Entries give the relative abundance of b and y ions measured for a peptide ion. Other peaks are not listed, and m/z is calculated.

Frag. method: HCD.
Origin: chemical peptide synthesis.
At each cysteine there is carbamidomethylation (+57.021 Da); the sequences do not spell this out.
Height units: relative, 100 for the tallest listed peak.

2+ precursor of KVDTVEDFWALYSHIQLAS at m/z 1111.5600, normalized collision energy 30
966.978:100 "b(16)++",
1023.520:63 "b(17)++",
1059.039:55 "b(18)++",
846.407:40 "b(14)++",
787.383:39 "b(7)",
1102.589:38 "y(10)",
343.198:37 "b(3)",
902.949:36 "b(15)++",
543.314:32 "b(5)",
918.468:30 "y(8)",
755.405:27 "y(7)",
668.373:23 "y(6)",
672.356:22 "b(6)",
934.452:21 "b(8)",
1031.552:20 "y(9)",
1191.568:20 "b(10)",
418.230:19 "y(4)",
1120.531:18 "b(9)",
1304.652:15 "b(11)",
228.171:13 "b(2)",
1288.668:11 "y(11)",
444.245:10 "b(4)",
531.314:8 "y(5)",
1435.737:6 "y(12)",
734.361:5 "b(12)++",
1467.715:5 "b(12)",
290.171:5 "y(3)",
177.087:4 "y(2)",
652.830:3 "b(11)++",
596.288:3 "b(10)++",
1554.747:2 "b(13)",
560.769:2 "b(9)++"

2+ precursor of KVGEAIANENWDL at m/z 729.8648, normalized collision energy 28
1026.521:100 "b(10)",
598.356:82 "b(6)",
247.129:56 "y(2)",
669.393:43 "b(7)",
912.479:34 "b(9)",
606.804:31 "b(11)++",
783.436:27 "b(8)",
485.272:24 "b(5)",
1212.601:23 "b(11)",
433.208:18 "y(3)",
664.318:17 "b(12)++",
414.235:16 "b(4)",
132.102:14 "y(1)",
228.171:9 "b(2)",
1327.628:9 "b(12)",
861.374:7 "y(7)",
547.251:6 "y(4)",
456.743:6 "b(9)++",
513.764:4 "b(10)++",
974.458:4 "y(8)",
790.337:3 "y(6)"

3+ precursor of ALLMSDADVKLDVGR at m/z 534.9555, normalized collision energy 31
653.327:100 "y(12)++",
587.807:88 "y(11)++",
709.869:87 "y(13)++",
185.128:45 "b(2)",
331.209:22 "y(3)",
687.415:17 "y(6)",
559.320:16 "y(5)",
298.213:15 "b(3)",
486.777:14 "y(9)++",
544.291:12 "y(10)++",
393.745:9 "y(7)++",
1174.606:8 "y(11)",
786.483:8 "y(7)",
446.236:8 "y(4)",
901.510:6 "y(8)",
232.140:4 "y(2)",
972.547:3 "y(9)",
175.119:3 "y(1)",
451.259:3 "y(8)++",
1087.574:3 "y(10)",
344.211:2 "y(6)++",
766.411:1 "y(14)++",
1305.647:1 "y(12)",
429.253:1 "b(4)"

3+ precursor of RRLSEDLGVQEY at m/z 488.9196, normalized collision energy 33
464.254:100 "b(8)++",
182.081:91 "y(1)",
379.201:89 "b(6)++",
577.817:82 "b(10)++",
513.788:60 "b(9)++",
642.339:45 "b(11)++",
757.395:10 "b(6)",
435.743:8 "b(7)++",
927.501:8 "b(8)",
311.124:4 "y(2)"

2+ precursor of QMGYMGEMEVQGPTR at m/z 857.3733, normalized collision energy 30
1103.515:100 "y(10)",
1234.555:54 "y(11)",
917.451:40 "y(8)",
1454.640:38 "y(13)",
430.241:32 "y(4)",
558.299:25 "y(5)",
786.410:22 "y(7)",
657.368:22 "y(6)",
260.106:19 "b(2)",
1046.494:17 "y(9)",
317.128:16 "b(3)",
480.191:10 "b(4)",
1397.619:10 "y(12)",
373.219:8 "y(3)",
175.119:5 "y(1)",
611.232:4 "b(5)",
1585.681:2 "y(14)",
617.781:2 "y(11)++"

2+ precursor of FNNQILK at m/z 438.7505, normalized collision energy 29
729.425:100 "y(6)",
615.382:76 "y(5)",
147.113:62 "y(1)",
260.197:45 "y(2)",
262.119:34 "b(2)",
373.281:22 "y(3)",
504.220:12 "b(4)",
501.340:11 "y(4)",
376.162:8 "b(3)",
617.304:7 "b(5)"

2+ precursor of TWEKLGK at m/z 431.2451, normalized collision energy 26
574.356:100 "y(5)",
288.134:38 "b(2)",
380.721:29 "y(6)++",
760.435:15 "y(6)",
445.313:12 "y(4)",
317.218:8 "y(3)",
204.134:8 "y(2)",
147.113:6 "y(1)",
715.377:4 "b(6)",
658.356:3 "b(5)",
417.177:3 "b(3)",
545.272:1 "b(4)"

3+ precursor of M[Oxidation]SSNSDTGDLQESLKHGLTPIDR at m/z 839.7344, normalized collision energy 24
1098.548:100 "y(20)++",
235.075:92 "b(2)",
1041.527:91 "y(19)++",
1142.064:80 "y(21)++",
940.497:74 "y(17)++",
998.011:70 "y(18)++",
889.973:58 "y(16)++",
175.119:34 "y(1)",
908.495:31 "y(8)",
803.949:25 "y(14)++",
771.436:24 "y(7)",
523.182:23 "b(5)",
1185.580:23 "y(22)++",
683.378:21 "y(12)++",
454.751:19 "y(8)++",
436.150:17 "b(4)",
322.107:17 "b(3)",
861.463:16 "y(15)++",
638.209:14 "b(6)",
500.283:13 "y(4)",
1172.042:12 "b(22)++"

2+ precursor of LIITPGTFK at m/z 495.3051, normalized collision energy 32
549.303:100 "y(5)",
763.435:73 "y(7)",
227.175:41 "b(2)",
650.351:34 "y(6)",
876.519:8 "y(8)",
294.181:7 "y(2)",
452.250:6 "y(4)",
275.155:4 "y(5)++",
395.229:4 "y(3)",
340.259:2 "b(3)",
147.113:2 "y(1)",
441.307:1 "b(4)",
325.679:1 "y(6)++",
382.221:1 "y(7)++"

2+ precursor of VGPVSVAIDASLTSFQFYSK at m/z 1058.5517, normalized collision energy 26
1577.785:100 "y(14)",
1393.663:98 "y(12)",
1506.747:63 "y(13)",
1763.885:43 "y(16)",
1207.599:42 "y(10)",
1007.483:36 "y(8)",
1278.636:35 "y(11)",
1676.853:29 "y(15)",
906.436:27 "y(7)",
980.507:26 "y(18)++",
610.356:25 "b(7)",
1120.567:24 "y(9)",
539.319:20 "b(6)",
723.440:19 "b(8)",
353.218:19 "b(4)",
254.150:17 "b(3)",
397.208:16 "y(3)",
544.277:15 "y(4)",
838.467:14 "b(9)",
234.145:13 "y(2)",
440.250:13 "b(5)",
672.335:12 "y(5)",
819.404:11 "y(6)",
909.504:11 "b(10)",
996.536:8 "b(11)",
1009.017:7 "y(19)++",
1210.668:4 "b(13)",
1719.895:3 "b(17)",
1572.827:3 "b(16)",
1862.953:3 "y(17)",
147.113:2 "y(1)"

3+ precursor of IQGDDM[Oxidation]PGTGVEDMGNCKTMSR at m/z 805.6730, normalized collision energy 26
1087.434:100 "y(20)++",
870.379:92 "y(16)++",
242.150:34 "b(2)",
1001.410:14 "y(18)++",
943.897:12 "y(17)++",
542.738:11 "y(9)++",
742.818:11 "y(13)++",
1058.924:10 "y(19)++",
953.429:10 "y(8)",
676.261:9 "b(6)",
1084.470:7 "y(9)",
821.853:7 "y(15)++",
664.773:5 "y(11)++",
1199.497:5 "y(10)",
494.239:4 "y(4)",
175.119:4 "y(1)",
1328.539:4 "y(11)",
414.198:3 "b(4)",
529.225:3 "b(5)",
600.252:3 "y(10)++",
477.218:3 "y(8)++",
1151.464:3 "y(21)++"

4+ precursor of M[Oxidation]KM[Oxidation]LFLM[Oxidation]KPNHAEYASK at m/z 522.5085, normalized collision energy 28
702.851:100 "y(12)++",
508.743:98 "y(9)++",
597.288:94 "y(5)",
646.309:94 "y(11)++",
668.325:84 "y(6)",
468.245:58 "y(4)",
536.257:56 "b(4)",
683.326:54 "b(5)",
572.791:48 "y(10)++",
473.903:47 "b(11)+++",
776.385:44 "y(13)++",
647.330:41 "y(16)+++",
147.113:40 "y(1)",
604.632:36 "y(15)+++",
1016.480:33 "y(9)",
276.138:33 "b(2)",
468.903:29 "y(12)+++",
234.145:27 "y(2)",
710.351:23 "b(11)++",
540.596:23 "b(13)+++",
342.166:23 "b(5)++",
497.582:22 "b(12)+++",
517.926:21 "y(13)+++",
594.951:20 "b(14)+++",
305.182:17 "y(3)",
431.208:16 "y(11)+++",
423.173:15 "b(3)",
618.630:13 "b(15)+++",
796.410:11 "b(6)",
403.196:11 "y(7)++",
398.708:11 "b(6)++",
641.821:10 "b(10)++",
555.620:9 "y(14)+++",
810.391:9 "b(13)++",
805.384:8 "y(7)",
334.666:8 "y(6)++",
460.217:7 "y(8)++",
1144.575:6 "y(10)"

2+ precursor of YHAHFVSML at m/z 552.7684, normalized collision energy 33
656.294:100 "b(5)",
421.701:96 "b(7)++",
509.226:91 "b(4)",
301.130:59 "b(2)",
842.394:57 "b(7)",
132.102:56 "y(1)",
755.362:52 "b(6)",
263.142:52 "y(2)",
372.167:38 "b(3)",
328.651:38 "b(5)++",
378.185:35 "b(6)++",
471.237:12 "y(8)++",
973.435:11 "b(8)",
350.174:8 "y(3)",
804.407:7 "y(7)",
487.221:6 "b(8)++",
733.370:4 "y(6)",
255.116:4 "b(4)++",
941.466:2 "y(8)"